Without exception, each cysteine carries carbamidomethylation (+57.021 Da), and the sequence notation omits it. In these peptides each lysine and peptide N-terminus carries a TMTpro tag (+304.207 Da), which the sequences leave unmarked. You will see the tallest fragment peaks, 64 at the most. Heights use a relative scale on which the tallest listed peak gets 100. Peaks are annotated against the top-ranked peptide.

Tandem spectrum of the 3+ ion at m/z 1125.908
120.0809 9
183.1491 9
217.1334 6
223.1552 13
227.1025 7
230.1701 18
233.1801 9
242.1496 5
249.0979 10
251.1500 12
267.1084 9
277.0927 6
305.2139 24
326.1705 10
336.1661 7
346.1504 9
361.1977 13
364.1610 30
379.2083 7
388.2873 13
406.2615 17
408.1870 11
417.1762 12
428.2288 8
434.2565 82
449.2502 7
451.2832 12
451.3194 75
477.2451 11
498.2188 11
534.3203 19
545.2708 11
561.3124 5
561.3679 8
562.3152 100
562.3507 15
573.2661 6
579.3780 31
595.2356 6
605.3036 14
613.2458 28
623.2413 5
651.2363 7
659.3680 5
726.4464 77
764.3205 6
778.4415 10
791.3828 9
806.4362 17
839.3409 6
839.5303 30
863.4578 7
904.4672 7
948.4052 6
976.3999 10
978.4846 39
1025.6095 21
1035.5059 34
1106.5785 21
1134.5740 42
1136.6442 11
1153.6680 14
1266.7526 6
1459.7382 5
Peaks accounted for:
Imm-F 120.08
internal-HI-CO 223.16
internal-PE 227.10
internal-IQ 242.15
internal-EH-H2O 249.10
internal-HI 251.15
internal-EH 267.11
tag ion 305.21
internal-PLD 326.17
internal-PEH-H2O 346.15
internal-PEH 364.16
internal-HIQ 379.21
a1 406.26
internal-PFGD 417.18
internal-IQW 428.23
b1 434.26
y1 451.32
internal-PEHI 477.25
internal-PLDGD 498.22
a2 534.32
y2-H2O 561.37
b2 562.32
y2-NH3 562.35
internal-PFGDGV 573.27
y2 579.38
internal-PEHIQ 605.30
internal-PLDGDD 613.25
b3 659.37
y3 726.45
a4 778.44
internal-PEHIQW 791.38
b4 806.44
y4 839.53
b5 863.46
b6 978.48
y5 1025.61
b7 1035.51
a8 1106.58
b8 1134.57
y6-NH3 1136.64
y6 1153.67
y7 1266.75
b11 1459.74
Sequence: EQPFGDGVPLDGDDPEHIQWIFQK
Match probability: 0.99
Modified residues: only the fixed ones
Matched intensity: 84%
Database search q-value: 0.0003
Protein: NEDD8-activating enzyme E1 catalytic subunit (Uba3, Q99MI7)
Residues: 261-284
Residues the ladder does not order: P9-D11, G12-H17

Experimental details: Sample from Rattus norvegicus. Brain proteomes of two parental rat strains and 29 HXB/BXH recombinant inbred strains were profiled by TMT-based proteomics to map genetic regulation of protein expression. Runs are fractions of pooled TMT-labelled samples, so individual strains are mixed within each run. Sample details: material: whole brain. Protease for the digest: trypsin. Instrument: Orbitrap Fusion; fragmentation: HCD.